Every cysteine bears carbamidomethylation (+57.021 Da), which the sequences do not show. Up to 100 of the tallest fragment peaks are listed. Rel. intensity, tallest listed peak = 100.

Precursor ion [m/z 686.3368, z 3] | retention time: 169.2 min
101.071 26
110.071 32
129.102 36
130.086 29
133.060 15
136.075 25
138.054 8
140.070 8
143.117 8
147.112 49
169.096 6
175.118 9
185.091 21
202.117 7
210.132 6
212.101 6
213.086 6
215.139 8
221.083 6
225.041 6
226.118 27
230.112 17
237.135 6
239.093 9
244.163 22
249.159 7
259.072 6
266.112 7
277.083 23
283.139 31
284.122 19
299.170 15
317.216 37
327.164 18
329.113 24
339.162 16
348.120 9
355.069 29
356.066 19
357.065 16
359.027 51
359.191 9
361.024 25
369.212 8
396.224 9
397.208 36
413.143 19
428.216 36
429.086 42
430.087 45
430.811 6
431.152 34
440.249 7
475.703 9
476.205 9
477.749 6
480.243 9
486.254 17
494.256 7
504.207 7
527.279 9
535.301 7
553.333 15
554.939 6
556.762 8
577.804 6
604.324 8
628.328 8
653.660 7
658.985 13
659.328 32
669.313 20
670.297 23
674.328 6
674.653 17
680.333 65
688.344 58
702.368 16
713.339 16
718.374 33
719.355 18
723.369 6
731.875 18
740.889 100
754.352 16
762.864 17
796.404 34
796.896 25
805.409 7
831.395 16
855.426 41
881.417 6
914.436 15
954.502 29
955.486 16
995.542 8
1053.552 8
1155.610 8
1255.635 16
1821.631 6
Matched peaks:
m/z 101.071: a1
m/z 110.071: immonium H
m/z 129.102: y1-H2O
m/z 130.086: y1-NH3
m/z 147.112: y1
m/z 202.117: a2
m/z 212.101: b2-H2O
m/z 213.086: b2-NH3
m/z 226.118: PQ internal
m/z 230.112: b2
m/z 237.135: VH internal
m/z 259.072: M[Oxidation]E-H2O internal
m/z 277.083: M[Oxidation]E internal
m/z 283.139: b3-H2O
m/z 284.122: b3-NH3
m/z 317.216: y3
m/z 327.164: PQT internal
m/z 348.120: AM[Oxidation]E internal
m/z 428.216: y8++
m/z 431.152: b4-NH3
m/z 477.749: y9++
m/z 527.279: y10++
m/z 577.804: y11++
m/z 604.324: y6
m/z 628.328: y12++
m/z 680.333: precursor-H2O+++
m/z 718.374: y7
m/z 731.875: y14-H2O++
m/z 740.889: y14++
m/z 754.352: b14-NH3++
m/z 762.864: b14++
m/z 796.404: y15-H2O++
m/z 796.896: y15-NH3++
m/z 805.409: y15++
m/z 855.426: y8
m/z 914.436: y17++
m/z 954.502: y9
m/z 1053.552: y10
m/z 1255.635: y12
Ranking:
  QTAM[Oxidation]EPQTTVVHNATDGIK - 0.99
Chemical formula: C85H141N25O32S
Error: -0.5 ppm
Explained intensity: 50%
Organism: Homo sapiens
Precursor neutral mass: 2055.989 Da

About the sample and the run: Organism: Homo sapiens. Conditions of this sample: extract: multidrug inhibitor bead kinase enrichment; method: 2 m monolithic silica-C18 column, Q Exactive. Method used for fragmentation: HCD.